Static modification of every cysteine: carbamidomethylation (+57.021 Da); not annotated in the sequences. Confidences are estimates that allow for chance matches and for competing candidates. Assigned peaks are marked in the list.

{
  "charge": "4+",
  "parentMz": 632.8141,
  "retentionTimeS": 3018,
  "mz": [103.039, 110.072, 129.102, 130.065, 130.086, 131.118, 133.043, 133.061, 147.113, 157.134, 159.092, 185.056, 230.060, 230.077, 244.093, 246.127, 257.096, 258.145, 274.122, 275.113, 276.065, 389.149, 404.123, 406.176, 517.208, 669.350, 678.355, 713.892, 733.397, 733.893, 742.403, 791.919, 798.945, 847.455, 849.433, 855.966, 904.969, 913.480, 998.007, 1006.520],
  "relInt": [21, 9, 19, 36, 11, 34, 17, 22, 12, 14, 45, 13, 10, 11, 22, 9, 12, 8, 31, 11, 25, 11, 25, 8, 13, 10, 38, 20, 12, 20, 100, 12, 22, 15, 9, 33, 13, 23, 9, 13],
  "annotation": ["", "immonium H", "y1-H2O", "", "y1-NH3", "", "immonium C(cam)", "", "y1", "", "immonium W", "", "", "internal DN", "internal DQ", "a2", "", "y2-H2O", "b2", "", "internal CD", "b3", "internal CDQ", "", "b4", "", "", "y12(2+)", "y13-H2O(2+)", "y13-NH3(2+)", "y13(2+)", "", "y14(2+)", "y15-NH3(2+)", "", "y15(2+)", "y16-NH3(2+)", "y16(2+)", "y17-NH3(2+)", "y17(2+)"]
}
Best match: ICDQWDNLGSLTHSRREALEK
Confidence: 0.90
Also possible: n/a
Mods: only the fixed ones | Theoretical neutral mass: 2527.2238 Da | Bond coverage: 9 of 20 | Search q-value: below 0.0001 | Protein match: Alpha-actinin-4 (Actn4, P57780) | Species: Mus musculus | Order taken from the database: I1-C2, S10-E20

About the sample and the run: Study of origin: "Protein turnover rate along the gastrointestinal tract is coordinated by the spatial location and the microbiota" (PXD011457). The biological material was derived from Mus musculus. Experimental condition: fraction: SAX fraction pH 3. Cleavage enzyme: trypsin. The spectra were recorded with HCD fragmentation.